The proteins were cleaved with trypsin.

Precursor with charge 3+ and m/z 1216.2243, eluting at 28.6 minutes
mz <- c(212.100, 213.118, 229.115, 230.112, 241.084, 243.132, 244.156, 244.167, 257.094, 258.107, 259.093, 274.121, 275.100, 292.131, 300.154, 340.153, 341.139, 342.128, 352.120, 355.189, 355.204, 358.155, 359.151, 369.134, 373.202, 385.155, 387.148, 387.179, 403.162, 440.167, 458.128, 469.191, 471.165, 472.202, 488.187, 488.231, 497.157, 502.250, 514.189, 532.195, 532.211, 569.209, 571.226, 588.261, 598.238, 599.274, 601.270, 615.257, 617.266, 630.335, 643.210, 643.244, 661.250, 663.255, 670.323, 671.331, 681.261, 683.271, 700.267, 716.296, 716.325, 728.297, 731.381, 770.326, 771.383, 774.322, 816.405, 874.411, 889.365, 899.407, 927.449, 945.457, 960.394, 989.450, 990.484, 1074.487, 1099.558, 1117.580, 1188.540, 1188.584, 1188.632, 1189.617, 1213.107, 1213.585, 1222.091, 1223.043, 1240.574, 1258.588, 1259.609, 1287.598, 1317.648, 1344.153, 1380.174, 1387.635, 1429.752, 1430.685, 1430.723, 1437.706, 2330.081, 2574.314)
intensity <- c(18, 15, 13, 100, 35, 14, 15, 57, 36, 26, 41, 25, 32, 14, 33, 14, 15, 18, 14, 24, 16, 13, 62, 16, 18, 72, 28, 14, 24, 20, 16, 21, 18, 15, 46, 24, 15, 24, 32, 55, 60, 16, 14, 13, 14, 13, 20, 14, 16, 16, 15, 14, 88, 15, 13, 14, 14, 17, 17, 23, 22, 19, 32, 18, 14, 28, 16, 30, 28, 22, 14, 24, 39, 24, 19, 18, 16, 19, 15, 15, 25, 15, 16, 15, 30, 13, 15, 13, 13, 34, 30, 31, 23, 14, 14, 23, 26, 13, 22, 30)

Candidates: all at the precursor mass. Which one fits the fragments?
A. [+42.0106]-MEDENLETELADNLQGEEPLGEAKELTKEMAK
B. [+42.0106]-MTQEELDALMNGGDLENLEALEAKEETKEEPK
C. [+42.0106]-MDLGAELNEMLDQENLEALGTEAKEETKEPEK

Choice B ([+42.0106]-MTQEELDALMNGGDLENLEALEAKEETKEEPK). In terms of matched b and y ions, the counts are 0 for A, 19 for B and 8 for C.

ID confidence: very strong
Peak identities: 244.167 y2; 257.094 b2-H2O; 300.154 int. LDA; 355.204 y3-H2O; 373.202 y3; 385.155 b3-H2O; 387.148 int. QEE; 403.162 b3; 472.202 int. DLEN; 488.231 int. KEET; 502.250 y4; 514.189 b4-H2O; 532.211 b4; 630.335 y5; 643.244 b5-H2O; 661.250 b5; 731.381 y6; 774.322 b6; 889.365 b7; 960.394 b8; 1099.558 y9-H2O; 1117.580 y9; 1188.632 y10; 1213.107 y22-H2O^2+; 1213.585 y22-NH3^2+; 1222.091 y22^2+; 1287.598 y23^2+; 1317.648 y11; 1344.153 y24^2+; 1430.723 y12; 2330.081 b21